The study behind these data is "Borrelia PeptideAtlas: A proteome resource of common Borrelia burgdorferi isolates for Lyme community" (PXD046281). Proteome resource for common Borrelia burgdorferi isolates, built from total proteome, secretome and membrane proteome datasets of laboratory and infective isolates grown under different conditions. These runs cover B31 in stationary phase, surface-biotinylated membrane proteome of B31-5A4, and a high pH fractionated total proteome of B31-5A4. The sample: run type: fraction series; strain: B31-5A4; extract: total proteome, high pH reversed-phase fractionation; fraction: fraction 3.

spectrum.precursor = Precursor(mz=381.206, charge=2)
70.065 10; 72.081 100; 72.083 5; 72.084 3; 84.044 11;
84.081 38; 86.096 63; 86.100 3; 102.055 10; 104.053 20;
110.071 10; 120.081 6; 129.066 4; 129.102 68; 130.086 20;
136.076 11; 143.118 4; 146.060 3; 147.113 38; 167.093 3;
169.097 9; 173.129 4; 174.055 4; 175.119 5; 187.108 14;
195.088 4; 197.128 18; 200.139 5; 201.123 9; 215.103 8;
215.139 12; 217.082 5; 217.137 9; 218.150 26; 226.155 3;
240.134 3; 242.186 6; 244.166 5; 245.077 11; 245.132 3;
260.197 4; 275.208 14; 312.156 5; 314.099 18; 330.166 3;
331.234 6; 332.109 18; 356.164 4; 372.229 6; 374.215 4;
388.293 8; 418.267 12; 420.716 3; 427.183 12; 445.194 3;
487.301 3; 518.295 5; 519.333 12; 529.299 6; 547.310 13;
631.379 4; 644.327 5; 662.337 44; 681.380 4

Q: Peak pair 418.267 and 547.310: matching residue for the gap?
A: The gap is 129.043, which matches glutamate (E), residue mass 129.043.

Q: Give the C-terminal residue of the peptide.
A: Lysine, i.e. K.

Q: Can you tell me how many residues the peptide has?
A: A total of 7 residues.

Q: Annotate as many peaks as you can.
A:
- 72.08: imm. V
- 129.10: y1-H2O+
- 86.10: imm. L/I
- 662.34: y6+
- 147.11: y1+
- 84.08: imm. K-NH3
- 218.15: y2+
- 130.09: y1-NH3+
- 332.11: int(N(deam)ES)
- 314.10: int(N(deam)ES-H2O)
- 187.11: a2+
- 547.31: y5+
- 418.27: y4+
- 245.08: int(N(deam)E)
- 84.04: imm. E-H2O
- 102.06: imm. E
- 201.12: y2-NH3+
- 215.10: b2+
- 529.30: y5-H2O+
- 331.23: y3+
- 217.08: int(ES)
- 200.14: y2-H2O+
- 312.16: int(ESI-H2O)
- 644.33: y6-H2O+
- 445.19: int(N(deam)ESI)
- 330.17: int(ESI)

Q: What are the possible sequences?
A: VN(deam)ESIAK, 0.99